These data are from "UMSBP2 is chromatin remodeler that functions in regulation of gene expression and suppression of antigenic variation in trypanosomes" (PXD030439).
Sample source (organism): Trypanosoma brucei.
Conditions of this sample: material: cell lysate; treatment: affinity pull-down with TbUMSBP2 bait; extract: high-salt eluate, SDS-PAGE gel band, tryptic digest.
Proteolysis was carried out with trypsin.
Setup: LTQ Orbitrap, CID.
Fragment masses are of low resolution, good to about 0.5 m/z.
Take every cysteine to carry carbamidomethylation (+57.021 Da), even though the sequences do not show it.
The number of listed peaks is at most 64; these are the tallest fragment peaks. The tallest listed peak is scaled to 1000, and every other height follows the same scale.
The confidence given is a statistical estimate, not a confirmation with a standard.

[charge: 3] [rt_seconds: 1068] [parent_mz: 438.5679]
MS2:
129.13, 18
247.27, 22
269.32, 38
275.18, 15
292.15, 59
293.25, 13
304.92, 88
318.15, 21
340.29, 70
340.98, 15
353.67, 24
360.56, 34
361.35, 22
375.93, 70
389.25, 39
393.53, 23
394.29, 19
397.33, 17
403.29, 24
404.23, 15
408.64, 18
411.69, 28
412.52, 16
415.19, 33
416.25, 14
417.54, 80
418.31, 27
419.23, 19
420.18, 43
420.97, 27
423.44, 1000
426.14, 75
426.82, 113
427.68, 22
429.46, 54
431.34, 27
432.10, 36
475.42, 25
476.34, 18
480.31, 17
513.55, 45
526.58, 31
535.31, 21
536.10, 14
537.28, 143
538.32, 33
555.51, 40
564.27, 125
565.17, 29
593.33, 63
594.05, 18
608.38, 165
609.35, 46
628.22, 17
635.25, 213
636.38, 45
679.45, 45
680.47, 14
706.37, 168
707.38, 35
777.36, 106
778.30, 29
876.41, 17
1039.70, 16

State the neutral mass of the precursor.
1312.682 Da, from (m/z − 1.00728) × 3.

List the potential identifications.
RYDEAAAVYKK
ID confidence: secure, 99%

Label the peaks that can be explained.
  269.32 y4^2
  292.15 a2
  304.92 y5^2
  318.15 b5^2
  340.29 y6^2
  353.67 b6^2
  375.93 y7^2
  389.25 b7^2
  537.28 y4
  538.32 y4 isotope
  564.27 b4
  565.17 b4 isotope
  608.38 y5
  609.35 y5 isotope
  635.25 b5
  636.38 b5 isotope
  679.45 y6
  680.47 y6 isotope
  706.37 b6
  707.38 b6 isotope
  777.36 b7
  778.30 b7 isotope
  876.41 b8

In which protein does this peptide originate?
Stress-induced protein sti1, putative (Tb05.26K5.210, Q57ZX0), residues 86 to 96.

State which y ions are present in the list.
y4, y5, y6 and y7.

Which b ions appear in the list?
b4, b5, b6, b7 and b8.